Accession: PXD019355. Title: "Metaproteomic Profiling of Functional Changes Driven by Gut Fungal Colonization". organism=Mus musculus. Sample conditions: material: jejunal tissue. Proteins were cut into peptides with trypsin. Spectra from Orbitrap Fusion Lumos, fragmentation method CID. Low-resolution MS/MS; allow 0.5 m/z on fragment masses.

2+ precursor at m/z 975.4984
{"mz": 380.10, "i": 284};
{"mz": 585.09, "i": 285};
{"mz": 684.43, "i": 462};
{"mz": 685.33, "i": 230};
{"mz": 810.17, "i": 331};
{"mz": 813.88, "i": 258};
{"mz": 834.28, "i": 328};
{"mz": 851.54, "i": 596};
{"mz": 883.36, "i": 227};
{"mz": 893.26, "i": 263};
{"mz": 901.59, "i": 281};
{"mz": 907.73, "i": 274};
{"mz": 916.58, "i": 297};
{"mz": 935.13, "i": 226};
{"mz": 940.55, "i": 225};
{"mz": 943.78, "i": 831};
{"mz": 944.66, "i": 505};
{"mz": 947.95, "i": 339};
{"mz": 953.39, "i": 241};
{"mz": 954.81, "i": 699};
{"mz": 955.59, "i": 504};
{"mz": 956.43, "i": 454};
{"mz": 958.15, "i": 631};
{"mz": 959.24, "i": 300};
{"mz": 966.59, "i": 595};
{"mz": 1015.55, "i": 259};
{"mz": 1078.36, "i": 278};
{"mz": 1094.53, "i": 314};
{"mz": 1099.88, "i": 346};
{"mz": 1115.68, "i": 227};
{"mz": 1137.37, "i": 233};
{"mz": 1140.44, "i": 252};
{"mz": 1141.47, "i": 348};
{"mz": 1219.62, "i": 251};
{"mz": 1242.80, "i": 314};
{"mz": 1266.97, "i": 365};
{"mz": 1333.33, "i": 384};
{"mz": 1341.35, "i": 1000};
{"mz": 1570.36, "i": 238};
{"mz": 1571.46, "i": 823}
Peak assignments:
y3 380.10
y7 810.17
y10 1094.53
b3 585.09
b4 684.43
b9 1140.44
p-H2O++ 966.59
b4 M+1 685.33
Call: (+229.16)-EILVGDVGQTVDDPYT
Confidence: 65%
Other candidates: none